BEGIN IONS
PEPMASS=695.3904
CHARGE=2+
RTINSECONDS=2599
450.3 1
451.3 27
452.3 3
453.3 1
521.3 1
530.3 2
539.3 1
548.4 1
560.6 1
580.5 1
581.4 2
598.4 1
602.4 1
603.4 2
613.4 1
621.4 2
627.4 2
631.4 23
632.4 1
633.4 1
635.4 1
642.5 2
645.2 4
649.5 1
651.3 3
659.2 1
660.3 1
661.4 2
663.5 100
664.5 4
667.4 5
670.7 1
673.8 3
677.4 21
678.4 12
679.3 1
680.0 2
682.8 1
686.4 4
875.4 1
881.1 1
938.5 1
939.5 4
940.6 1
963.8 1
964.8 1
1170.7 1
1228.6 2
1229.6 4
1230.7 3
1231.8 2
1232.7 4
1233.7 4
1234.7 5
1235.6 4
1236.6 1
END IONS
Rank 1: (+304.21)-AMGIM(+15.99)DK(+304.21), probability 60%; or (+304.21)-AM(+15.99)GIMDK(+304.21), probability 20%; or something else, probability 20%
The peaks do not settle the modification site.
Assigned peaks for the leading candidate:
451.3 → y_1
677.4 → b_4
678.4 → b_4 isotope
686.4 → prec-18^2
939.5 → b_6
452.3 → y_1 isotope
940.6 → b_6 isotope

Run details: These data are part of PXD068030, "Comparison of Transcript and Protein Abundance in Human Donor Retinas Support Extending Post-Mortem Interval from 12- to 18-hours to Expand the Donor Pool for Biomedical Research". The specimen is from Homo sapiens. Sample conditions: material: retina (macular punch inferior to fovea); mixed in multiplex: post-mortem interval 12 h and 18 h, 7 donors; fraction: high pH fraction 31% acetonitrile. The digesting enzyme was trypsin. Measured on Orbitrap Eclipse (CID). Fragment m/z values are accurate only to about 0.5.